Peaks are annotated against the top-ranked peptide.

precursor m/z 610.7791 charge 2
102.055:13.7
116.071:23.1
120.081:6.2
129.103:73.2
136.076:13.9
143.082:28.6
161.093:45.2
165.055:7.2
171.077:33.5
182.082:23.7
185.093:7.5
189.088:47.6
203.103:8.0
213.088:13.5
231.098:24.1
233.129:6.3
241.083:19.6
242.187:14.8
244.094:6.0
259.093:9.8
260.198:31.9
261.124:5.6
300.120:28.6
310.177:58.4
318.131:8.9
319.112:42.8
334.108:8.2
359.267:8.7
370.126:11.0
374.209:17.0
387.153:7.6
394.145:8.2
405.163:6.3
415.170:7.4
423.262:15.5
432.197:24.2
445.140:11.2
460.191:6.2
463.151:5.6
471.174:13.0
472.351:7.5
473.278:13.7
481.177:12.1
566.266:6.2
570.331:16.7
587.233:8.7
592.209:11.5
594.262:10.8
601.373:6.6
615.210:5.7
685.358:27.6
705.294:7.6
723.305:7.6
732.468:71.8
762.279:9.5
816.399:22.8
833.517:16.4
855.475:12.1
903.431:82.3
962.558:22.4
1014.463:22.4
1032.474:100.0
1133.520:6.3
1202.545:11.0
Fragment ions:
- y1, 182.082
- y2, 310.177
- y3, 423.262
- y4, 570.331
- y5, 685.358
- y6, 816.399
- y7, 903.431
- y8, 1032.474
- y9, 1133.520
- b2, 189.088
- b3, 318.131
- b4, 405.163
- y8-H2O, 1014.463
- b2-H2O, 171.077
- b3-H2O, 300.120
- b4-H2O, 387.153
- a2, 161.093
- internal TE-CO, 203.103
- internal TE-H2O, 213.088
- internal TE, 231.098
- internal LK, 242.187
- internal SMD, 334.108
- internal MDF, 394.145
- internal ESMD, 463.151
- internal SMDF, 481.177
- imm. E, 102.055
- imm. F, 120.081
- imm. Y, 136.076
Sequence: STESMDFLKY
Est. probability: 0.99
Precursor mass error: +0.5 ppm; Share of listed intensity explained: 54%; Bonds covered: 9 of 9; From protein: Nardilysin (NRDC, O43847); Taxon: Homo sapiens; Observed mass: 1219.544 Da

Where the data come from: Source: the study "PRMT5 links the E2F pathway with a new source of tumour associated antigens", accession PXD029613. The biological source of the sample is Homo sapiens. Recorded for this sample: strain: HCT116; material: colon cancer cells. Was there a digestion step? No, the peptides were measured without protease treatment. Which instrument? Orbitrap Fusion Lumos.